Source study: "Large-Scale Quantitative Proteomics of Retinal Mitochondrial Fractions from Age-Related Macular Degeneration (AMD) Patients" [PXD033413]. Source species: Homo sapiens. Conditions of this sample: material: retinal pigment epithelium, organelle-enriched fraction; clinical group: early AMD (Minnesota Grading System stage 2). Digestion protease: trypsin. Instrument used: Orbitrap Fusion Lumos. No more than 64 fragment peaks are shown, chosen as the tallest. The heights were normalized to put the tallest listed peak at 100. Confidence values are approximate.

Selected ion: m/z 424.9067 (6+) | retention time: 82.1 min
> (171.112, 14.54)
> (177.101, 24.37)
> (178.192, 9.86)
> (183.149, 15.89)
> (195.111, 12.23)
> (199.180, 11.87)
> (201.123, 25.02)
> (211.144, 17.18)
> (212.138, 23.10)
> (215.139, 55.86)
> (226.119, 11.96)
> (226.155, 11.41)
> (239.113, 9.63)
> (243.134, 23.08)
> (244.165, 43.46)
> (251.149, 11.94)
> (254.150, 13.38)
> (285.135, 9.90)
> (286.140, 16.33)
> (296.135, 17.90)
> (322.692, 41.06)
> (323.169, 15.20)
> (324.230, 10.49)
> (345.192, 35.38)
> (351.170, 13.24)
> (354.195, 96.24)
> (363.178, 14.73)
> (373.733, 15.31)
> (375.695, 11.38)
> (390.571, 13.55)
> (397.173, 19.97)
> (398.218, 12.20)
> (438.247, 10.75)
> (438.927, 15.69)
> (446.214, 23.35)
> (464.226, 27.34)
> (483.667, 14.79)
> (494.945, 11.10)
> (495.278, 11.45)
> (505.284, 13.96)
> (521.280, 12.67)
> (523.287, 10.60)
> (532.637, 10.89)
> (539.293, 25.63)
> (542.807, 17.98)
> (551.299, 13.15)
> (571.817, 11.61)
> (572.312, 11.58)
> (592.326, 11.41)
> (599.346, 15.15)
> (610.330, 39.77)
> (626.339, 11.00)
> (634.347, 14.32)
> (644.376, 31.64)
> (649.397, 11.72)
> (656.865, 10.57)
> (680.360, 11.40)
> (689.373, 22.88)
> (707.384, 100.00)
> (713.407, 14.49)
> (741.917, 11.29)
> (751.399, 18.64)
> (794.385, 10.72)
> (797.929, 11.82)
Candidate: IEGLDIHFIHVKPPQLPAGHTPK
Conf.: strong, 90%
Modified residues: none; Error: -1.9 ppm; Matched intensity: 48%; Bond coverage: 7 of 22; Source protein: Epoxide hydrolase 1 (EPHX1, P07099); Residues: 120-142; Taxon: Homo sapiens; Stretches of unproven order: I1-E2, G3-K12, P14-L16, G19-T21, P22-K23
Explained peaks:
244.17	y2
539.29	y5
610.33	y6
707.38	y7
354.20	y7(2+)
523.29	y10(2+)
571.82	y11(2+)
243.13	b2
226.16	y2-H2O
521.28	y5-H2O
689.37	y7-H2O
345.19	y7-H2O(2+)
215.14	a2
226.12	internal PAG
286.14	internal GLD
296.14	internal GHT
323.17	internal PPQ
363.18	internal PAGH
398.22	internal IHF
464.23	internal PAGHT